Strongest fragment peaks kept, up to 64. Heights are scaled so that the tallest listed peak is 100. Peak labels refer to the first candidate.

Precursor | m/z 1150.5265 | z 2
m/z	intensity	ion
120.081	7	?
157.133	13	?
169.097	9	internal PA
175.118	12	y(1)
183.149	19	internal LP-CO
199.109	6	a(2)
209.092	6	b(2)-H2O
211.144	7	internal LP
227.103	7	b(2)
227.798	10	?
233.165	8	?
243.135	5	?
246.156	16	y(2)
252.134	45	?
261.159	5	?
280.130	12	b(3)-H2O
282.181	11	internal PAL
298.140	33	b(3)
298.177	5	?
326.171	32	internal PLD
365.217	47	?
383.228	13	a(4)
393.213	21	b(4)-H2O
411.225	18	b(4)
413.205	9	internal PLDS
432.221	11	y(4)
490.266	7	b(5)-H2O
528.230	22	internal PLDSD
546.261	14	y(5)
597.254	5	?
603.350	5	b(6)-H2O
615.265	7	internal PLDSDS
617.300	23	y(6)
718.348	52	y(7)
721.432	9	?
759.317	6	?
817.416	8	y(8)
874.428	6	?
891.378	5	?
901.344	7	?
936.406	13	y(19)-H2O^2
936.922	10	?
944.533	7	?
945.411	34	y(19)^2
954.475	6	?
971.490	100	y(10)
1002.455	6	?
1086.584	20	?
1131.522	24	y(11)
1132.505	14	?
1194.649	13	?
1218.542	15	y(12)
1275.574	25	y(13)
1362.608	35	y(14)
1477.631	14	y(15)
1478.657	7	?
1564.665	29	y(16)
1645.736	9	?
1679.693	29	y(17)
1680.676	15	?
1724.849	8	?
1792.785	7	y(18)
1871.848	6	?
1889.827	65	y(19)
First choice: EPALPLDSDSGSC(cam)PGVTANGEAR
How sure: 0.99
PTMs: carbamidomethylation on C13 | Share of listed intensity explained: 72% | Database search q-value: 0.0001 | Source protein: Rho guanine nucleotide exchange factor 2 (Arhgef2, Q60875) | Protein positions: 683-705 | Neutral mass: 2299.038 Da | Order not fixed by the main ion series: E1-P2, P14-G15, G20-E21

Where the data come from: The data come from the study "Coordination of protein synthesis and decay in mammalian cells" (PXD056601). The sample was obtained from Mus musculus. The sample was digested using trypsin. Spectra were acquired by HCD fragmentation; the instrument was Orbitrap Exploris 480.